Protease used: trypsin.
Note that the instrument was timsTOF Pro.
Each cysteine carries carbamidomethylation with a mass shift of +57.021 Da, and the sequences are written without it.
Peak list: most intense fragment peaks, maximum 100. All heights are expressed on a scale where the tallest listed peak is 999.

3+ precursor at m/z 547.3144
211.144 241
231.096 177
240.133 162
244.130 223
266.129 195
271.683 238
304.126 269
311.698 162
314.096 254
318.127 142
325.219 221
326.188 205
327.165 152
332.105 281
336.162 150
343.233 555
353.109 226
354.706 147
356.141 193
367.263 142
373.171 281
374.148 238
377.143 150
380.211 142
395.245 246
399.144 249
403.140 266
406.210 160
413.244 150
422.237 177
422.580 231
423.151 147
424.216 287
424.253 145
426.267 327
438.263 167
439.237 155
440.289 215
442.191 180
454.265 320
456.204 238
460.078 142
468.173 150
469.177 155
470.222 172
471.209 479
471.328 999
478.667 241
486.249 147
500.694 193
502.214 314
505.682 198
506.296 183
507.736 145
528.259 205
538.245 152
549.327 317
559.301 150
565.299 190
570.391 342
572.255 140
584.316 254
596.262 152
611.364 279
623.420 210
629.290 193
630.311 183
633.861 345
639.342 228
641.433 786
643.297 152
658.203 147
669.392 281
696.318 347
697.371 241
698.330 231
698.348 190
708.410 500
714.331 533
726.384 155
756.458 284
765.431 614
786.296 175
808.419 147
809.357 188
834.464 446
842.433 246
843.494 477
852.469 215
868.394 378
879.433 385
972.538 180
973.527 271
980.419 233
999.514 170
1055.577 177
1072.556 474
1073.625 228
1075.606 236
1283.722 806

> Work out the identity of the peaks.
343.23 y3 | 471.33 y4 | 570.39 y5 | 641.43 y6 | 756.46 y7 | 843.49 y8 | 972.54 y9 | 1283.72 y12 | 454.27 b4 | 413.24 y8-18^2+ | 1055.58 y10-18 | 326.19 b6-17^2+ | 426.27 a4 | 318.13 int. TES | 373.17 int. SDAV | 440.29 int. KPIT

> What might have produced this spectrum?
LDKPITESDAVKPVK
P(correct): 0.99
Lower-ranked matches: n/a

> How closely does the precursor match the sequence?
The theoretical value, m/z 547.3137, yields a relative error of +1.3 ppm.

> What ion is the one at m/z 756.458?
The signal at m/z 756.458 corresponds to y7, namely the last 7 residues (DAVKPVK), charge 1+.

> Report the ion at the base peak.
m/z 471.328 is due to y4, that is, the last 4 residues (KPVK), charge 1+.